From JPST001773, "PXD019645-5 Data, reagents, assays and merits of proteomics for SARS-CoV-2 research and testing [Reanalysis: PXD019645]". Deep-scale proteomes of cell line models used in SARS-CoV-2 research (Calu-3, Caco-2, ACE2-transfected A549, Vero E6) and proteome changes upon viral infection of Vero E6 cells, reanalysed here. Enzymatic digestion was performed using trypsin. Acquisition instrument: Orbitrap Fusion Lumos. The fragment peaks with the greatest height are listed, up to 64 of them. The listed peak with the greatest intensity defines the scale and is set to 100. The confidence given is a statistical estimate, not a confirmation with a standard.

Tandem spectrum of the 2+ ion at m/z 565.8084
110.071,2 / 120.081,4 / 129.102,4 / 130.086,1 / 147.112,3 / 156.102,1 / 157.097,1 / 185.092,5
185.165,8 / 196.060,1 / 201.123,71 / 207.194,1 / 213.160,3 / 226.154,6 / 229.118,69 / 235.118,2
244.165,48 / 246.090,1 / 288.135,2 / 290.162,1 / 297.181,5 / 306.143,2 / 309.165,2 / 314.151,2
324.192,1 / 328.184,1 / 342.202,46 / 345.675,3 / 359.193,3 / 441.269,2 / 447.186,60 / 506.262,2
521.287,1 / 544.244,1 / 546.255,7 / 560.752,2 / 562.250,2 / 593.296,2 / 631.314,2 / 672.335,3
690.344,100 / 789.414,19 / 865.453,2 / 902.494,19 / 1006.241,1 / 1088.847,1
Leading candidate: DILVPSFDPK
Match probability: 0.99
Runners-up: none found
Modified residues: none
Measured neutral mass: 1129.602 Da
Annotated peaks:
110.071,2 (?) / 120.081,4 (Imm-F) / 129.102,4 (y1-H2O) / 130.086,1 (y1-NH3) / 147.112,3 (y1) / 156.102,1 (?) / 157.097,1 (internal PS-CO) / 185.092,5 (internal PS)
185.165,8 (internal LV-CO) / 196.060,1 (?) / 201.123,71 (a2) / 207.194,1 (?) / 213.160,3 (internal LV) / 226.154,6 (y2-H2O) / 229.118,69 (b2) / 235.118,2 (?)
244.165,48 (y2) / 246.090,1 (?) / 288.135,2 (?) / 290.162,1 (?) / 297.181,5 (?) / 306.143,2 (?) / 309.165,2 (?) / 314.151,2 (?)
324.192,1 (b3-H2O) / 328.184,1 (?) / 342.202,46 (b3) / 345.675,3 (y6²⁺) / 359.193,3 (y3) / 441.269,2 (b4) / 447.186,60 (internal PSFD) / 506.262,2 (y4)
521.287,1 (?) / 544.244,1 (?) / 546.255,7 (?) / 560.752,2 (?) / 562.250,2 (?) / 593.296,2 (y5) / 631.314,2 (?) / 672.335,3 (y6-H2O)
690.344,100 (y6) / 789.414,19 (y7) / 865.453,2 (?) / 902.494,19 (y8) / 1006.241,1 (?) / 1088.847,1 (?)